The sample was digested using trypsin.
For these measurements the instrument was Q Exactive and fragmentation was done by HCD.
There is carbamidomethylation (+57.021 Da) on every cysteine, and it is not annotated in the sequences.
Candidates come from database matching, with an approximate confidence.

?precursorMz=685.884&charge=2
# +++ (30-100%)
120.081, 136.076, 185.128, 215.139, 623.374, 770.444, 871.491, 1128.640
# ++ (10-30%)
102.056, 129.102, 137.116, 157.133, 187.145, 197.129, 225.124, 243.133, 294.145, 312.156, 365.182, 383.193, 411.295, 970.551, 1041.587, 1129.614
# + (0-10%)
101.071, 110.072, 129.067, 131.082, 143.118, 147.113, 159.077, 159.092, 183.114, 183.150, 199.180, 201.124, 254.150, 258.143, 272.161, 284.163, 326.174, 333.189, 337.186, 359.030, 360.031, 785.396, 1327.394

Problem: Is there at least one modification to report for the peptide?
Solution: Yes, it carries a heavy SILAC label on R12.

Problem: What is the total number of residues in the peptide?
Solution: Number of residues: 12.

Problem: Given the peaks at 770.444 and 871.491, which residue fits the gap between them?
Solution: gap=101.047; residue=threonine (T); residue mass=101.048

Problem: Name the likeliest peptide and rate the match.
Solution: ELSAVTFPDIIR[Label:13C(6)15N(4)]
Confidence: 99%

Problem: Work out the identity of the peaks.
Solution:
185.128  y1
411.295  y3
623.374  y5
770.444  y6
871.491  y7
970.551  y8
1041.587  y9
1128.640  y10
243.133  b2
225.124  b2-H2O
312.156  b3-H2O
383.193  b4-H2O
102.056  a1
215.139  a2
131.082  internal SA-CO
159.077  internal SA
183.114  internal LS-H2O
201.124  internal LS
254.150  internal LSA-H2O
258.143  internal SAV
272.161  internal LSA
120.081  imm. F